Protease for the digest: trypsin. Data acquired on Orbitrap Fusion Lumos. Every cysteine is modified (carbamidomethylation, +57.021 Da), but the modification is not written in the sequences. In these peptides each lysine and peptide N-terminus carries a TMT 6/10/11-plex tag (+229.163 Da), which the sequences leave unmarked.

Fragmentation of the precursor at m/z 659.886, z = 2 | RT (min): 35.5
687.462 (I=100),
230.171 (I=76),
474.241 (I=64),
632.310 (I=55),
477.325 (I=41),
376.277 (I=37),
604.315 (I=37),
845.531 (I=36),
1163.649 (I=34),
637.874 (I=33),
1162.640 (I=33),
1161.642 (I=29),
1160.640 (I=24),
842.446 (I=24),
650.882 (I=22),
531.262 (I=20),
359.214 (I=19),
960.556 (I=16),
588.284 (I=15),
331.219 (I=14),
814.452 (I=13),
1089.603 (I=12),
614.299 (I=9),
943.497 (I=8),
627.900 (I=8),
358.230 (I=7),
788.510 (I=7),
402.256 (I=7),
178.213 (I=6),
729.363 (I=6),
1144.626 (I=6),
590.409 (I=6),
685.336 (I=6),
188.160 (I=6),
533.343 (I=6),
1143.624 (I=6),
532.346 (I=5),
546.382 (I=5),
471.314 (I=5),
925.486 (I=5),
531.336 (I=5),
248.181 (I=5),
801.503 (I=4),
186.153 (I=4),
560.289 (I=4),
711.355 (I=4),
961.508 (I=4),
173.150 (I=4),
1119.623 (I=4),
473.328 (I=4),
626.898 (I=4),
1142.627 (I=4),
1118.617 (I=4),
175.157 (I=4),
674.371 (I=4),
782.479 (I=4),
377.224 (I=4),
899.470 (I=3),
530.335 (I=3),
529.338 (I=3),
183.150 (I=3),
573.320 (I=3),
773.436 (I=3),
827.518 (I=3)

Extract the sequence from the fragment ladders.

Precursor m/z 659.886 at 2+ works out to 1317.757 Da neutral mass.

Beginning at water plus a proton (19.018), read the y ions from the C-terminus:
y1 376.277: +357.259 = K(+229.16)
y2 477.325: +101.048 = T
y3 590.409: +113.084 = L/I
y4 687.462: +97.053 = P
y5 788.510: +101.048 = T
y6 845.531: +57.021 = G
y7 960.556: +115.025 = D
Taking the last y ion from MH+ leaves 358.21 = E with the terminal +229.16

From a start of one proton (1.007), the b ions read from the N-terminal end:
b1 359.214: +358.207 = E with the terminal +229.16
b2 474.241: +115.027 = D
b3 531.262: +57.021 = G
b4 632.310: +101.048 = T
b5 729.363: +97.053 = P
b6 842.446: +113.083 = L/I
b7 943.497: +101.051 = T
MH+ - H2O - last b ion: 357.26 = K(+229.16)

The matching sequence is EDGTPITK, which has a calculated mass of 1317.755 Da. The ladders do not distinguish L from I.

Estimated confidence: near certain, 99%
Fragment annotation: cleaved tag (230.171), a1 (331.219), b1 (359.214), y1 (376.277), b2 (474.241), y2 (477.325), b3 (531.262), y3 (590.409), a4 (604.315), b4-18 (614.299), b4 (632.310), parent-18(2+) (650.882), y4 (687.462), b5-18 (711.355), b5 (729.363), y5 (788.510), a6 (814.452), y6-18 (827.518), b6 (842.446), y6 (845.531), b7-18 (925.486), b7 (943.497), y7 (960.556)